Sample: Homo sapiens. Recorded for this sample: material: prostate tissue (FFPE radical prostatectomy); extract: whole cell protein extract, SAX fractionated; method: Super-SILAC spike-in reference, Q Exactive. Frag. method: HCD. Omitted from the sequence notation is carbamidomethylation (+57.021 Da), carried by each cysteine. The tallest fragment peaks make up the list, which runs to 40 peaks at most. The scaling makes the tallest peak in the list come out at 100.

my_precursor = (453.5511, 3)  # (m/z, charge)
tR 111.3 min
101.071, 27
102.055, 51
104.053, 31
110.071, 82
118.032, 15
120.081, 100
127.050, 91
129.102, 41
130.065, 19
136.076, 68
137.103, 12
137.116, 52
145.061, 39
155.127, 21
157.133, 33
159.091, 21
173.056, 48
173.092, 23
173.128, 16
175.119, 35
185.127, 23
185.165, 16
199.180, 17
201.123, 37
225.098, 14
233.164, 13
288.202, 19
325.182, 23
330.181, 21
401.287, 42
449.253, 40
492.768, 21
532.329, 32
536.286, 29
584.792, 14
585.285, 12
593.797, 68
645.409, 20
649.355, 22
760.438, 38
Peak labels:
104.053,imm(M)
110.071,imm(H)
145.061,a2+
173.056,b2+
175.119,y1+
225.098,internal SH
288.202,y2+
401.287,y3+
449.253,y7++
492.768,y8++
532.329,y4+
536.286,y9++
584.792,y10-H2O++
585.285,y10-NH3++
593.797,y10++
645.409,y5+
760.438,y6+
Proposed peptides: {"GDDSSHDLMLLR": "99%"}
Modified residues: none
Molecular formula: C55H91N17O21S
Calculated mass: 1357.6296 Da
Mass error: +1.4 ppm
Explained intensity: 43%
Protein match: Prostate-specific antigen (KLK3, P07288)
Residues the ladder does not order: G1-D2